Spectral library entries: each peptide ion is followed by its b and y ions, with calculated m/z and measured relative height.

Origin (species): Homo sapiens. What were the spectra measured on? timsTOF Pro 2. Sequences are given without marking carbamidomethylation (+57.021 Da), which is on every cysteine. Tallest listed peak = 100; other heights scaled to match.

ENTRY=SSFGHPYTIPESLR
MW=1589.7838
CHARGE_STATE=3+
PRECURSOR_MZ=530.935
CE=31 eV
(288.203; 10) <y2>;
(301.169; 31) <y5^2+>;
(375.235; 17) <y3>;
(504.278; 11) <y4>;
(516.220; 11) <b5>;
(538.293; 19) <y9^2+>;
(601.330; 100) <y5>;
(613.273; 19) <b6>;
(635.333; 15) <y11^2+>;
(708.867; 19) <y12^2+>;
(714.414; 15) <y6>;
(752.383; 12) <y13^2+>;
(776.336; 10) <b7>;
(815.462; 9) <y7>;
(877.384; 5) <b8>;
(978.525; 15) <y8>;
(990.468; 12) <b9>;
(1075.578; 13) <y9>;
(1212.637; 11) <y10>

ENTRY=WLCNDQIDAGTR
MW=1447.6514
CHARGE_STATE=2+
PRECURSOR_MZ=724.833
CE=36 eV
(300.171; 57) <b2>;
(333.188; 66) <y3>;
(404.225; 54) <y4>;
(460.201; 64) <b3>;
(519.252; 100) <y5>;
(574.244; 43) <b4>;
(632.336; 85) <y6>;
(689.271; 49) <b5>;
(760.395; 65) <y7>;
(817.330; 44) <b6>;
(875.422; 43) <y8>;
(989.465; 44) <y9>;
(1116.478; 70) <b9>;
(1149.495; 55) <y10>;
(1173.499; 11) <b10>;
(1262.579; 34) <y11>

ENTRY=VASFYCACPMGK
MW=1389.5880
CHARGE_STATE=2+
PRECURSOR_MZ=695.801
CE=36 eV
(204.134; 30) <y2>;
(258.145; 29) <b3>;
(335.175; 46) <y3>;
(405.213; 28) <b4>;
(432.228; 100) <y4>;
(568.277; 14) <b5>;
(592.258; 45) <y5>;
(663.295; 43) <y6>;
(728.307; 32) <b6>;
(799.344; 18) <b7>;
(823.326; 79) <y7>;
(959.375; 17) <b8>;
(986.389; 97) <y8>;
(1133.458; 54) <y9>;
(1220.490; 23) <y10>;
(1291.527; 28) <y11>

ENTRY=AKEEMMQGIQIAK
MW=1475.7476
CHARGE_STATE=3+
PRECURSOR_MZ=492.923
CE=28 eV
(329.182; 74) <b3>;
(379.232; 100) <y7^2+>;
(458.225; 77) <b4>;
(459.293; 50) <y4>;
(572.377; 34) <y5>;
(589.265; 75) <b5>;
(629.398; 48) <y6>;
(720.305; 78) <b6>;
(757.457; 45) <y7>;
(905.386; 41) <b8>;
(1018.470; 50) <b9>

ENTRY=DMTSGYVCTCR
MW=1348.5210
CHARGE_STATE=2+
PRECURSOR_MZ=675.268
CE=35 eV
(247.075; 20) <b2>;
(335.150; 53) <y2>;
(348.122; 41) <b3>;
(436.197; 74) <y3>;
(596.228; 83) <y4>;
(655.239; 52) <b6>;
(695.296; 47) <y5>;
(858.360; 47) <y6>;
(914.338; 34) <b8>;
(915.381; 100) <y7>;
(1002.413; 49) <y8>;
(1103.461; 36) <y9>

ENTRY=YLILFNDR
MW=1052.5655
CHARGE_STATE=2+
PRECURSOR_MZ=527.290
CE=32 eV
(277.155; 17) <b2>;
(290.146; 17) <y2>;
(404.189; 21) <y3>;
(503.323; 15) <b4>;
(551.257; 39) <y4>;
(664.341; 50) <y5>;
(777.425; 100) <y6>;
(890.509; 17) <y7>

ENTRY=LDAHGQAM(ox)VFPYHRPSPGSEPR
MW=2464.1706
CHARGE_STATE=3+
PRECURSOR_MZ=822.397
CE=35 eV
(272.172; 57) <y2>;
(420.687; 46) <b8^2+>;
(437.214; 33) <b4>;
(622.294; 40) <b6>;
(690.344; 72) <y12^2+>;
(826.405; 43) <y8>;
(886.930; 43) <y15^2+>;
(922.449; 76) <y16^2+>;
(1014.989; 100) <y18^2+>;
(1097.510; 41) <b20^2+>

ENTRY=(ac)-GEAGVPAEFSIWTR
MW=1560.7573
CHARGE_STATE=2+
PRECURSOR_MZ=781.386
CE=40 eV
(229.082; 49) <b2>;
(300.119; 100) <b3>;
(357.140; 84) <b4>;
(456.209; 41) <b5>;
(462.246; 27) <y3>;
(575.330; 25) <y4>;
(662.362; 30) <y5>;
(809.430; 21) <y6>;
(938.473; 65) <y7>;
(1009.510; 31) <y8>;
(1106.563; 93) <y9>;
(1262.653; 35) <y11>

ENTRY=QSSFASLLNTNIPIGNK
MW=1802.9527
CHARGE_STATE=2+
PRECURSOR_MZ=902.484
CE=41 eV
(216.098; 100) <b2>;
(261.156; 33) <y2>;
(450.198; 61) <b4>;
(521.235; 49) <b5>;
(528.314; 79) <y5>;
(641.398; 52) <y6>;
(721.352; 45) <b7>;
(755.441; 56) <y7>;
(856.489; 47) <y8>;
(970.532; 69) <y9>;
(1049.526; 36) <b10>;
(1083.616; 46) <y10>;
(1196.700; 26) <y11>;
(1276.653; 28) <b12>;
(1283.732; 33) <y12>;
(1354.769; 12) <y13>

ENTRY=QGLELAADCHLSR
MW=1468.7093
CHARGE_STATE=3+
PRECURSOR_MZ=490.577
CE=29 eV
(262.151; 33) <y2>;
(299.171; 22) <b3>;
(336.666; 38) <y5^2+>;
(375.235; 78) <y3>;
(394.179; 36) <y6^2+>;
(428.214; 16) <b4>;
(429.698; 67) <y7^2+>;
(465.217; 95) <y8^2+>;
(512.294; 68) <y4>;
(521.759; 100) <y9^2+>;
(586.280; 23) <y10^2+>;
(642.822; 29) <y11^2+>;
(671.333; 26) <y12^2+>;
(672.325; 24) <y5>;
(683.372; 16) <b7>;
(787.352; 94) <y6>;
(798.399; 5) <b8>;
(858.389; 40) <y7>;
(929.426; 19) <y8>;
(1042.510; 16) <y9>

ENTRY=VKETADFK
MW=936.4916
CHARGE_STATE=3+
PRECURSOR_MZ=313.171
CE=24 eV
(294.181; 100) <y2>;
(480.245; 71) <y4>;
(529.298; 84) <b5>;
(581.293; 61) <y5>;
(710.336; 18) <y6>

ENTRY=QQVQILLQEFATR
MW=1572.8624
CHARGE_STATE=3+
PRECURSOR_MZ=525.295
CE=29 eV
(347.204; 5) <y3>;
(356.193; 100) <b3>;
(484.251; 45) <b4>;
(494.272; 40) <y4>;
(597.336; 60) <b5>;
(623.315; 43) <y5>;
(710.420; 49) <b6>;
(751.373; 61) <y6>;
(823.504; 19) <b7>;
(864.457; 21) <y7>;
(977.541; 61) <y8>